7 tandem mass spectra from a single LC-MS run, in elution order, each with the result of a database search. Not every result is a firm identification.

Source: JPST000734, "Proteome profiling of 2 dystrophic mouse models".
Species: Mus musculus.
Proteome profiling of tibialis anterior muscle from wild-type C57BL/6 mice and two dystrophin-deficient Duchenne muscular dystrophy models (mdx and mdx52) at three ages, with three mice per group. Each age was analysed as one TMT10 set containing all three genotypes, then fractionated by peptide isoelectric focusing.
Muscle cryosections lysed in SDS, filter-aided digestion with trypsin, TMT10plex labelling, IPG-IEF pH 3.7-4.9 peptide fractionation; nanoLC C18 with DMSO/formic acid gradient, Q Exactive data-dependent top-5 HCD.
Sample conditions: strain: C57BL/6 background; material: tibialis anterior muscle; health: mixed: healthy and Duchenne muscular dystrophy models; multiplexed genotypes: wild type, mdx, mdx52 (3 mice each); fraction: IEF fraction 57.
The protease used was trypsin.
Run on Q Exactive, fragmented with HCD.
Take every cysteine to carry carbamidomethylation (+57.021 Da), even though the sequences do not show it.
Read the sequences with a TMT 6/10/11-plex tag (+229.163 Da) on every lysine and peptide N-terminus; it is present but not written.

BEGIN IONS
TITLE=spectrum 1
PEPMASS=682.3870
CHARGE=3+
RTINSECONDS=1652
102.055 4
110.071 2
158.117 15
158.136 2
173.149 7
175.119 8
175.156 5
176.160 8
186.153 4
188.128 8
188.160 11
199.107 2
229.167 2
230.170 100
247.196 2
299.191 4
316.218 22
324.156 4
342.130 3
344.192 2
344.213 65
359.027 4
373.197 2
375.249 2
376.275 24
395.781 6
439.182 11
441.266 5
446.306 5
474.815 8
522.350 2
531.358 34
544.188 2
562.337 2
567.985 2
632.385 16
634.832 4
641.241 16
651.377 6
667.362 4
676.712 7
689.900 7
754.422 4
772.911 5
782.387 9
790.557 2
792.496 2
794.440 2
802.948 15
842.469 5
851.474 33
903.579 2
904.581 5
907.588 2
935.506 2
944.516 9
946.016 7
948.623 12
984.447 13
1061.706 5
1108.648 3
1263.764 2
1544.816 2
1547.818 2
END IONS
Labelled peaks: {"y1 +K": 376.275, "y3 +GK": 790.557, "y3++": 395.781, "y4++ +T": 446.306, "y5 +G": 948.623, "y5++": 474.815, "y6 +I": 1061.706, "y6++": 531.358, "y8 +SD": 1263.764, "y8++": 632.385, "y9++ +N[+0.9840]": 689.900, "y10++ +E": 754.422, "y11++ +P": 802.948, "y12++ +P": 851.474, "y12+++": 567.985, "b1 +N": 344.213, "b2 +P": 441.266, "b4 +PE": 667.362, "b5 +N[+0.9840]": 782.387, "b7 +SD": 984.447, "y6-H2O++": 522.350, "y11-NH3++": 794.440, "y12-H2O++": 842.469, "a1": 316.218, "precursor-NH3+++": 676.712, "internal-PPE": 324.156, "internal-PEN[+0.9840]": 342.130, "internal-PPEN[+0.9840]": 439.182, "internal-PEN[+0.9840]SD": 544.188, "internal-PPEN[+0.9840]SD": 641.241, "immonium E": 102.055, "whole tag": 230.170}
Top candidate: NPPEN[+0.9840]SDIGTGKK (almost certain, 99%)
PTMs: deamidation on N5
From protein: Eukaryotic translation initiation factor 5 (Eif5, P59325)
Protein's organism: Mus musculus
Neutral mass: 2044.139 Da

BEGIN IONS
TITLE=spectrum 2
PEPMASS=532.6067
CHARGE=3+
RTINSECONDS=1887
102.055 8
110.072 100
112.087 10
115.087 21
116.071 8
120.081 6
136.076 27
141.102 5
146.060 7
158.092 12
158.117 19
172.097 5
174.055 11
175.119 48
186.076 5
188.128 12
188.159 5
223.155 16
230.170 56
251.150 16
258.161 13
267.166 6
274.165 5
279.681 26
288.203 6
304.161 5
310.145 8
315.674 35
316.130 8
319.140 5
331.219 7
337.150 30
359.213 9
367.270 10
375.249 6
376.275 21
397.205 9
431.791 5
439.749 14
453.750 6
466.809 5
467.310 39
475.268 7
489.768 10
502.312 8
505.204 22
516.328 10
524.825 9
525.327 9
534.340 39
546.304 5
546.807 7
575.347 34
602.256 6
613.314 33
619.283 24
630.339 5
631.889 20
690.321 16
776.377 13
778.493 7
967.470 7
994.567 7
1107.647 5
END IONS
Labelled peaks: {"y1 +R": 175.119, "y2 +E": 304.161, "y4 +PW[+31.9898]": 619.283, "y4++": 310.145, "y5 +A": 690.321, "b1 +E": 359.213, "b2++ +R": 258.161, "b3 +D": 630.339, "b3++": 315.674, "b4++ +Y": 397.205, "b5++ +I": 453.750, "y1-NH3": 158.092, "y3-NH3": 505.204, "y4-NH3": 602.256, "y5-NH3++": 337.150, "b3-NH3": 613.314, "b4-NH3": 776.377, "a1": 331.219, "immonium E": 102.055, "immonium R-NH3": 112.087, "immonium Y": 136.076, "whole tag": 230.170}
Top candidate: ERDYIAPW[+31.9898]ER (highly likely, 90%)
PTMs: dioxidation on W8
From protein: Nonsense-mediated mRNA decay factor SMG9 (Smg9, Q9DB90)
Protein's organism: Mus musculus
Neutral mass: 1594.798 Da

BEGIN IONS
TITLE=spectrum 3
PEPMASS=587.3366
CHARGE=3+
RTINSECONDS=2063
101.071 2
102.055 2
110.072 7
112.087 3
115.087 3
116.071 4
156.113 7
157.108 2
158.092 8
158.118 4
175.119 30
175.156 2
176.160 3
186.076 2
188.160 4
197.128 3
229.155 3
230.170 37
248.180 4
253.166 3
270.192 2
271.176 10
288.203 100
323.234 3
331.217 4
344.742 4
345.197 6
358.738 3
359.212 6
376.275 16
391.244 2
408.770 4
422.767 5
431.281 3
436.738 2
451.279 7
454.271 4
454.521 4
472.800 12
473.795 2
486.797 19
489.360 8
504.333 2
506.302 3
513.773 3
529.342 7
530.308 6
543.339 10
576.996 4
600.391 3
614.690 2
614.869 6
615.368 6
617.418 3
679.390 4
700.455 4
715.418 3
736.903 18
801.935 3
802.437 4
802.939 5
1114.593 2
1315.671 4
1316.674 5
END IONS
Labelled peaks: {"y1 +R": 175.119, "y2 +L": 288.203, "b1 +E": 359.212, "b2++ +K": 358.738, "b3++ +Q": 422.767, "b4++ +Q": 486.797, "b5++ +L": 543.339, "b6++ +E[+14.0157]": 614.869, "b7++ +E": 679.390, "b8++ +D": 736.903, "y1-H2O": 157.108, "y1-NH3": 158.092, "y2-H2O": 270.192, "y2-NH3": 271.176, "a1": 331.217, "immonium Q": 101.071, "immonium E": 102.055, "immonium R-NH3": 112.087, "whole tag": 230.170, "b6++ isotope": 615.368}
Top candidate: EKQQLE[+14.0157]EDLR (more likely than not, 80%); EKQQLEE[+14.0157]DLR (less likely, 10%)
From protein: Voltage-dependent L-type calcium channel subunit alpha-1S (Cacna1s, Q02789)
Protein's organism: Mus musculus
Neutral mass: 1758.988 Da

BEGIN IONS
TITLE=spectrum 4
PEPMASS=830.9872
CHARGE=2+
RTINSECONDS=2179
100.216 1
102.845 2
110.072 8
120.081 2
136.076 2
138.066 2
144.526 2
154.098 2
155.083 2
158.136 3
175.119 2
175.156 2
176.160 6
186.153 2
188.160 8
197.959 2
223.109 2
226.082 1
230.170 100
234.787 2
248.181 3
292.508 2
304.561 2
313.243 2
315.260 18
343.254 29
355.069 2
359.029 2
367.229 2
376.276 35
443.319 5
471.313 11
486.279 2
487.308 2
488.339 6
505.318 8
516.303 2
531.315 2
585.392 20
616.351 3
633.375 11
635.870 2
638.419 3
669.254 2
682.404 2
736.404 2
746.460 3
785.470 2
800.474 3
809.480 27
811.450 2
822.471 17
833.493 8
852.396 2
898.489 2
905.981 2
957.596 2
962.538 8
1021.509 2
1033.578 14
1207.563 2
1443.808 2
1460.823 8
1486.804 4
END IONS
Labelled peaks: {"y1 +K": 376.276, "y2 +E": 505.318, "y3 +Q": 633.375, "y4 +L": 746.460, "y5 +S": 833.493, "y6 +E": 962.538, "y7 +A": 1033.578, "b1 +L": 343.254, "y2-H2O": 487.308, "y3-NH3": 616.351, "b4-NH3": 682.404, "b5-NH3": 811.450, "b6-NH3": 898.489, "a1": 315.260, "precursor-NH3++": 822.471, "whole tag": 230.170}
Top candidate: LQ[+0.9840]RAESLQEK (highly likely, 85%)
PTMs: deamidation on Q2
From protein: Synaptopodin 2-like protein (Synpo2l, Q8BWB1)
Protein's organism: Mus musculus
Neutral mass: 1659.960 Da

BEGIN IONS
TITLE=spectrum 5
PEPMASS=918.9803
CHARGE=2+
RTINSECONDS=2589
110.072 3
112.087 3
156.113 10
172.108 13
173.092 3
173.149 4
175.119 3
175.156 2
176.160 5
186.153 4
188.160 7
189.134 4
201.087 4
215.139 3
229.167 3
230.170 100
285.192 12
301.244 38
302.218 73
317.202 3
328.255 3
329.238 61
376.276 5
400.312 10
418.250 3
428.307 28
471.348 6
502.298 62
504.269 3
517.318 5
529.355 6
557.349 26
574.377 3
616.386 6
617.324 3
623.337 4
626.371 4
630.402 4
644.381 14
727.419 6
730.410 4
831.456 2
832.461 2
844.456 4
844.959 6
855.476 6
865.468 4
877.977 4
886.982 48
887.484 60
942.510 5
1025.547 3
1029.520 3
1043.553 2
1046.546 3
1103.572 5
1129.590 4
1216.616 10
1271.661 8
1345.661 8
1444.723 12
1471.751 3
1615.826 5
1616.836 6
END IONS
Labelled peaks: {"y1 +R[+14.0157]": 189.134, "y2 +I": 302.218, "y4 +AE": 502.298, "y5 +D": 617.324, "y6 +L": 730.410, "y7 +T": 831.456, "y9 +QS": 1046.546, "b1 +V": 329.238, "b2 +V": 428.307, "b3 +E": 557.349, "b4 +S": 644.381, "y1-NH3": 172.108, "y2-NH3": 285.192, "y9-NH3": 1029.520, "y10-CH4SO": 1129.590, "y11-CH4SO": 1216.616, "y12-CH4SO": 1345.661, "y13-CH4SO": 1444.723, "b4-H2O": 626.371, "b5-CH4SO": 727.419, "b6-CH4SO": 855.476, "b7-CH4SO": 942.510, "b8-CH4SO": 1043.553, "b10-CH4SO": 1271.661, "b12-CH4SO": 1471.751, "a1": 301.244, "a2": 400.312, "a3": 529.355, "a4": 616.386, "precursor-CH4SO++": 886.982, "internal-AE-CO": 173.092, "internal-AE": 201.087, "internal-TL": 215.139, "whole tag": 230.170, "y7 isotope": 832.461, "precursor-CH4SO++ isotope": 887.484}
Top candidate: VVESM[+15.9949]QSTLDAEIR[+14.0157] (highly likely, 85%)
PTMs: oxidation on M5 and methylation on R14
Neutral mass: 1835.946 Da

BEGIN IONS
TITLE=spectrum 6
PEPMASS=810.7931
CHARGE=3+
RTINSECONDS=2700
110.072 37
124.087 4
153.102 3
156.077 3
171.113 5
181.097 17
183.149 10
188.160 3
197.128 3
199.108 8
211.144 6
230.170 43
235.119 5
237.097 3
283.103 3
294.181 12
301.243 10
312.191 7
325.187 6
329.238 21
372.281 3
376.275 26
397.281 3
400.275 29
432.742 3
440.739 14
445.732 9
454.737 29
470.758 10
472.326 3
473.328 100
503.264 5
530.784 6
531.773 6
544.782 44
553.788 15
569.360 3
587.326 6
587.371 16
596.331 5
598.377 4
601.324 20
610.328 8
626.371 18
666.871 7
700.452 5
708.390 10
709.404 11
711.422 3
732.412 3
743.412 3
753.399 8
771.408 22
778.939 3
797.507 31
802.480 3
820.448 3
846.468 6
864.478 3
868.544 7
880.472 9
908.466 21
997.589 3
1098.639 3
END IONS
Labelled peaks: {"y1 +K": 376.275, "y2 +P": 473.328, "y3 +N": 587.371, "y4 +L": 700.452, "y5 +P": 797.507, "y6 +A": 868.544, "y7 +E": 997.589, "y8 +T": 1098.639, "b1 +V": 329.238, "b2 +A": 400.275, "b5 +P[+15.9949]EE": 771.408, "b6 +H": 908.466, "b6++": 454.737, "b7++ +P": 503.264, "b8++ +T": 553.788, "b9++ +L": 610.328, "b10++ +L": 666.871, "y3-H2O": 569.360, "b5-H2O": 753.399, "b6-H2O++": 445.732, "b8-H2O++": 544.782, "b9-H2O++": 601.324, "b11-H2O++": 708.390, "a1": 301.243, "a2": 372.281, "a5": 743.412, "a6": 880.472, "internal-PT-CO": 171.113, "internal-PT-H2O": 181.097, "internal-PL-CO": 183.149, "internal-PT": 199.108, "internal-PL": 211.144, "internal-HP": 235.119, "internal-PTL-H2O": 294.181, "internal-PTL": 312.191, "internal-PLN": 325.187, "immonium H": 110.072, "whole tag": 230.170}
Top candidate: VAP[+15.9949]EEHPTLLTEAPLNPK (about even, 50%)
Neutral mass: 2429.357 Da

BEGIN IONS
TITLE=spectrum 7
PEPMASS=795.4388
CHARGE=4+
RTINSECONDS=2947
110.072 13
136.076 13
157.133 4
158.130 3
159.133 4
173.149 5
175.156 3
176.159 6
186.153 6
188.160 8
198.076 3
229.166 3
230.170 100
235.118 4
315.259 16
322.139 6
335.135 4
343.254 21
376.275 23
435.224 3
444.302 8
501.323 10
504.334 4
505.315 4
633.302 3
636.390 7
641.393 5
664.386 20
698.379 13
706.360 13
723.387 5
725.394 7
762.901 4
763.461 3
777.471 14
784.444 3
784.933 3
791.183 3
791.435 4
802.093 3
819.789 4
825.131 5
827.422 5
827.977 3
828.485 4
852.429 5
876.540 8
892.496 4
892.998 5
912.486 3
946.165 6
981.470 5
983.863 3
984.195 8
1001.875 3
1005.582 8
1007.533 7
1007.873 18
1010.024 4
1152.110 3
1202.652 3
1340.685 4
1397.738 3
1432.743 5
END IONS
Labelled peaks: {"y1 +K": 376.275, "y2 +E": 505.315, "y3 +W[+31.9898]": 723.387, "y4 +E": 852.429, "y5 +E": 981.470, "y7++ +GK": 698.379, "y8++ +E": 762.901, "y9++ +E": 827.422, "y11+++ +YK": 725.394, "y12++ +E": 1152.110, "y16+++": 912.486, "y17+++ +T": 946.165, "b1 +I": 343.254, "b2 +T": 444.302, "b3 +G": 501.323, "b4 +Y": 664.386, "b5 +I": 777.471, "b6 +V": 876.540, "b7 +E": 1005.582, "b9++ +YK": 763.461, "b10++ +E": 827.977, "b11++ +E": 892.496, "y3-NH3": 706.360, "a1": 315.259, "a4": 636.390, "precursor-NH3++++": 791.183, "internal-TGY": 322.139, "internal-TGYI": 435.224, "immonium Y": 136.076, "whole tag": 230.170, "precursor-NH3++++ isotope": 791.435, "b10++ isotope": 828.485, "b11++ isotope": 892.998}
Top candidate: ITGYIVEYKEEGKEEW[+31.9898]EK (highly likely, 90%)
PTMs: dioxidation on W16
From protein: Titin (Ttn, A2ASS6)
Protein's organism: Mus musculus
Neutral mass: 3177.726 Da